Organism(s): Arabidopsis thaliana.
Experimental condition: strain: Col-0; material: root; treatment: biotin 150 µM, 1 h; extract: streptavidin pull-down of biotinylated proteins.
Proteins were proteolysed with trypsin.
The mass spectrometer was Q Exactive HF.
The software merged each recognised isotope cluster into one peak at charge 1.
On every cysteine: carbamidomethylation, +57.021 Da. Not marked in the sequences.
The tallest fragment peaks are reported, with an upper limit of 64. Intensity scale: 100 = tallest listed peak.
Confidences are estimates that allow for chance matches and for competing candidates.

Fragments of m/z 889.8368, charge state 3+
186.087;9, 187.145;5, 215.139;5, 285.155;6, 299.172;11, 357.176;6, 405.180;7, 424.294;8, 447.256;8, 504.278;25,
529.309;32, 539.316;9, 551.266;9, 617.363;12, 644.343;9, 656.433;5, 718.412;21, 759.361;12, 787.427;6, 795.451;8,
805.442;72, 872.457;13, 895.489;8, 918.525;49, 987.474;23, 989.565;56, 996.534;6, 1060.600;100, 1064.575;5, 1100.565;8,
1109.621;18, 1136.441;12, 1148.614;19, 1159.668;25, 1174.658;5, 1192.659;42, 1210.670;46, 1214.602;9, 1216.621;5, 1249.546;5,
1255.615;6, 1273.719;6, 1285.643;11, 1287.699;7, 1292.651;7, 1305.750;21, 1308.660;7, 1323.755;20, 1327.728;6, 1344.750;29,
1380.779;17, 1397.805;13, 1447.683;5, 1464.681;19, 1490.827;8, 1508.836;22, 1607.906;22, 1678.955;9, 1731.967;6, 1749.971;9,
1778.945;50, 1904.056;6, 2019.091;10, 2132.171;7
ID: KPVVN(deam)LGGETLTIGQVAAISTIGNSVK (confidence 0.98)
Modified residues: deamidation on N5 | Molecular formula: C117H203N31O39 | Calculated mass: 2666.4854 Da | Share of listed intensity explained: 69% | Bonds covered: 17 of 26 | Neutral mass: 2666.489 Da | Order not fixed by the main ion series: K1-V4, L6-E9, N24-K27
Fragment matches:
447.256 y(4)
504.278 y(5)
617.363 y(6)
718.412 y(7)
805.442 y(8)
918.525 y(9)
989.565 y(10)
1060.600 y(11)
1159.668 y(12)
1344.750 y(14)
424.294 b(4)
539.316 b(5)
895.489 b(9)
996.534 b(10)
1109.621 b(11)
1210.670 b(12)
1323.755 b(13)
1380.779 b(14)
1508.836 b(15)
1607.906 b(16)
1678.955 b(17)
1749.971 b(18)
787.427 y(8)-H2O
1327.728 y(14)-NH3
1192.659 b(12)-H2O
1305.750 b(13)-H2O
1490.827 b(15)-H2O
795.451 b(16)-H2O^2+
1731.967 b(18)-H2O
186.087 int(GQ)
187.145 int(TL-CO)
215.139 int(TL)
285.155 int(GQV)
299.172 int(IGQ)
357.176 int(LGGE)